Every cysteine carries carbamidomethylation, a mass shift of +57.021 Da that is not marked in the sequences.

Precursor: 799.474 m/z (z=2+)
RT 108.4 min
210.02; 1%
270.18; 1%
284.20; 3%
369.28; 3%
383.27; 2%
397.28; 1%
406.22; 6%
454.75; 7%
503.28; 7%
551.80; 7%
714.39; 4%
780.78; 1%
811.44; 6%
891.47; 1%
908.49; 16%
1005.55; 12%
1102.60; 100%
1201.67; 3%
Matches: {"LLGLVPPPPPAGGGSLR": 0.90}
Bonds covered: 7 of 16; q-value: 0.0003; Source protein: SPX domain-containing protein (CHLRE_09g402775v5, A0A2K3DF66); Position in protein: 607-623; Residues the ladder does not order: L1-G3, P10-R17
What each peak is:
mz,ion
270.18,int GLV
284.20,b3
369.28,a4
383.27,int LGLV
397.28,b4
406.22,y9++
454.75,y10++
503.28,y11++
551.80,y12++
714.39,y8
811.44,y9
891.47,y10-NH3
908.49,y10
1005.55,y11
1102.60,y12
1201.67,y13

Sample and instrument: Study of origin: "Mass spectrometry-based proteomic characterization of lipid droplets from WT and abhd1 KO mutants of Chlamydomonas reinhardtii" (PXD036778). The analysed material came from Chlamydomonas reinhardtii. Sample conditions: material: isolated lipid droplets; treatment: nitrogen starvation; genotype: abhd1-1 knockout. Peptides were generated by digestion with trypsin. Spectra from Q Exactive HF.